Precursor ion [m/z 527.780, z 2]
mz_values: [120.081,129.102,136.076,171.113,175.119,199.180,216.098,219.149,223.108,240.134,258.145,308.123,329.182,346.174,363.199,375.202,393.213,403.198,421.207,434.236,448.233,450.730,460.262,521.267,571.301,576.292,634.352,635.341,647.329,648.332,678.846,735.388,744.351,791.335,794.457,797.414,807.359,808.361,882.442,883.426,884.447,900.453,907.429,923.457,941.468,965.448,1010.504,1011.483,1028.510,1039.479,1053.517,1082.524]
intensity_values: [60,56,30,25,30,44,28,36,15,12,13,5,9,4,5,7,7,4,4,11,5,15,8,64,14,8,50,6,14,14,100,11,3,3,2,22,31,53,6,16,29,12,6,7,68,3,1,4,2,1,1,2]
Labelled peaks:
| m/z | ion |
|---|---|
| 175.119 | y1 +R |
| 363.199 | y3 +ST |
| 434.236 | y4 +A |
| 521.267 | y5 +S |
| 634.352 | y6 +L |
| 797.414 | y7 +Y |
| 884.447 | y8 +S |
| 941.468 | y9 +G |
| 171.113 | b2 +IG |
| 258.145 | b3 +S |
| 421.207 | b4 +Y |
| 346.174 | y3-NH3 |
| 923.457 | y9-H2O |
| 240.134 | b3-H2O |
| 403.198 | b4-H2O |
| 393.213 | a4 |
| 308.123 | int(GSY) |
| 136.076 | immonium Y |
Rank 1: IGSYLSASTR, probability 0.99
Modified residues: none
Theoretical neutral mass: 1053.5455 Da
Backbone bonds with an ion: 8 of 9
Protein's organism: Homo sapiens
Precursor neutral mass: 1053.545 Da

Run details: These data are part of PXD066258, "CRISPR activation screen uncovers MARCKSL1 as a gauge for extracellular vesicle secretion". The specimen is from Homo sapiens. The study asks how cells balance plasma membrane budding and late endosome fusion in extracellular vesicle release, following up a CRISPRa screen that identified MARCKSL1 as a regulator of CD63 surface display. These runs are gel bands from TurboID proximity biotinylation pull-downs used to find MARCKSL1 interaction partners in human cells. Digested with trypsin. For these spectra the fragmentation method was HCD.